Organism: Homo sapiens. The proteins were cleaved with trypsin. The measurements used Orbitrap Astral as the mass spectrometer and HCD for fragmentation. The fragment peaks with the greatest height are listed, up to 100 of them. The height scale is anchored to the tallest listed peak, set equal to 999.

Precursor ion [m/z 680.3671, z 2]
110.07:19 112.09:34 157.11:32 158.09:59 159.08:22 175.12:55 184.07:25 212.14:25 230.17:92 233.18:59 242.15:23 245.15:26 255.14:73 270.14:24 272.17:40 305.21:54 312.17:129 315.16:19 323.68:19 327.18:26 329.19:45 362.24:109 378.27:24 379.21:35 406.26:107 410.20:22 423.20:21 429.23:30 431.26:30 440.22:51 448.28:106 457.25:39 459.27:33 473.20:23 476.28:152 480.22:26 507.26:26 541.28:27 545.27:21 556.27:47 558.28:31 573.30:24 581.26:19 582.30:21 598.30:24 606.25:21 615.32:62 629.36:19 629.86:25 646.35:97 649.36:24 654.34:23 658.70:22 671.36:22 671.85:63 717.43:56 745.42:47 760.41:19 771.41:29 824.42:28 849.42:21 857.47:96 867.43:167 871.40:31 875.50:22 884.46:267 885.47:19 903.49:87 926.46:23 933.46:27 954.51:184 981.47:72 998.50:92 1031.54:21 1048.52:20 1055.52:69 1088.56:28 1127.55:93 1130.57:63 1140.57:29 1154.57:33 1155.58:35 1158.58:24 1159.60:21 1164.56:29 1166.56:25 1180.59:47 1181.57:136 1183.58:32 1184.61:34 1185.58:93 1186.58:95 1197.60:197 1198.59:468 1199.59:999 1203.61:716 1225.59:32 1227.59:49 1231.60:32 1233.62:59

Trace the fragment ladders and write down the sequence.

The uncharged mass of the precursor at m/z 680.3671 (2+) is 1358.720 Da.

y ladder from the C-terminus, baseline water + proton = 19.018:
y1 175.12: +156.10 = R
y2 272.17: +97.05 = P
y3 329.19: +57.02 = G
y4 457.25: +128.06 = Q
y6 615.32: +158.07 = perhaps A + S, or G + T (order unknown)
y 771.41: +156.09 = perhaps R, or G + V (order unknown)
y 884.46: +113.05 = P(+15.99)
y 998.50: +114.04 = N
Remaining mass between the last y ion and MH+: 361.23 = G with the terminal +304.21

Series: b; read from: N-terminus; start: a proton (1.007):
b1 362.24: +361.23 = G with the terminal +304.21
b2 476.28: +114.04 = N
b 646.35: +170.07 = an open gap
b 745.42: +99.07 = V
b 903.49: +158.07 = perhaps A + S, or G + T (order unknown)
b 1031.54: +128.05 = Q
b 1088.56: +57.02 = G
From the end of the b ladder to the whole peptide (MH+, less water): 253.16 = perhaps P + R (order unknown)

Joining the ladders at b 646.35 and y 771.41: 57.03 = G

Combined: (tmtpro)-GNP(ox)GV[158.07]QGPR. These steps give only the mass of each gap.

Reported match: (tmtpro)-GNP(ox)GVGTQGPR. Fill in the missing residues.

158.07 Da is GT, whose residues add up to 158.069.
Calculated mass 1358.723 Da; observed 1358.720 Da.

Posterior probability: 0.90
Peaks accounted for: y1 at 175.12, y2 at 272.17, y3 at 329.19, y4 at 457.25, y6 at 615.32, y8 at 771.41, y9 at 884.46, y10 at 998.50, b1 at 362.24, b2 at 476.28, b4 at 646.35, b5 at 745.42, b7 at 903.49, b8 at 1031.54, b9 at 1088.56, y1-H2O at 157.11, y1-NH3 at 158.09, y2-NH3 at 255.14, y3-NH3 at 312.17, y4-NH3 at 440.22, y6-NH3 at 598.30, y9-NH3 at 867.43, y10-NH3 at 981.47, b7-H2O at 885.47, a2 at 448.28, prec-H2O(2+) at 671.36, prec-NH3(2+) at 671.85, internal P(ox)GV at 270.14, internal P(ox)GVGTQ at 556.27, R-NH3 immonium at 112.09, tag ion at 305.21